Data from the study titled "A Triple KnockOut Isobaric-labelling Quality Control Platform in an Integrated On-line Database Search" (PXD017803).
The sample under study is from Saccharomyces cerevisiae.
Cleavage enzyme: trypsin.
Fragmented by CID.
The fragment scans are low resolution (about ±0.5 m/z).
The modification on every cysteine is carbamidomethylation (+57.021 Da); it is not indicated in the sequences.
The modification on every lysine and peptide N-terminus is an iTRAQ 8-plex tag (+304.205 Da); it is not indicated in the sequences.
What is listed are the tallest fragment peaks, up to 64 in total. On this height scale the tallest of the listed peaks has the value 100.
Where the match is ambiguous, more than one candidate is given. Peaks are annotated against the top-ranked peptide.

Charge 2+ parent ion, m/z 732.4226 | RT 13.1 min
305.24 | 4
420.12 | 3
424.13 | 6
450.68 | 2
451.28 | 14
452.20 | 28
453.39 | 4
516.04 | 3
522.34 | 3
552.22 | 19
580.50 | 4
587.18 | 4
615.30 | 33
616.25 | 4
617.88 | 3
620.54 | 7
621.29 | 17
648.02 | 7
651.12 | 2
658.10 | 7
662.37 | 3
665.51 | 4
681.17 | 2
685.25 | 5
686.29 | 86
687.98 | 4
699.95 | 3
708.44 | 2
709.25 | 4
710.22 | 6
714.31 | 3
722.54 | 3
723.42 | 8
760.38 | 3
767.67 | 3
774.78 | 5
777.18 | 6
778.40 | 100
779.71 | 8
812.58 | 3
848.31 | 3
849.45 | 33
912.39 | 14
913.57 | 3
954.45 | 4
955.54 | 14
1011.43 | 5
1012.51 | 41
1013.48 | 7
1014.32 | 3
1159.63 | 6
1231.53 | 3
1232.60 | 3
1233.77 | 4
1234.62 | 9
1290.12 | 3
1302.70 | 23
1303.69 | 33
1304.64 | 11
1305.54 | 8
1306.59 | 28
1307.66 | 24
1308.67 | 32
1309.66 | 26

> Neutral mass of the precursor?
1462.831 Da, obtained as 2 × (m/z − 1.00728).

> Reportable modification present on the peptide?
No, none to report.

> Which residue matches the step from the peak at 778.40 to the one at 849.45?
Observed 71.05, residue mass 71.04, matched to alanine (A).

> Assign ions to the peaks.
451.28: y1; 552.22: y2; 778.40: y4; 849.45: y5; 1012.51: y6; 452.20: b1; 615.30: b2; 686.29: b3; 912.39: b5; 1013.48: b6; 760.38: y4-18; 424.13: a1; 723.42: parent-18^2; 453.39: b1 iso1; 616.25: b2 iso1; 913.57: b5 iso1; 1014.32: b6 iso1

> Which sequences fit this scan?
{"FYAPETK": 0.99}

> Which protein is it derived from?
Eukaryotic translation initiation factor 3 subunit B (PRT1, P06103), residues 523 to 529.

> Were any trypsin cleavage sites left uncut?
No missed cleavages.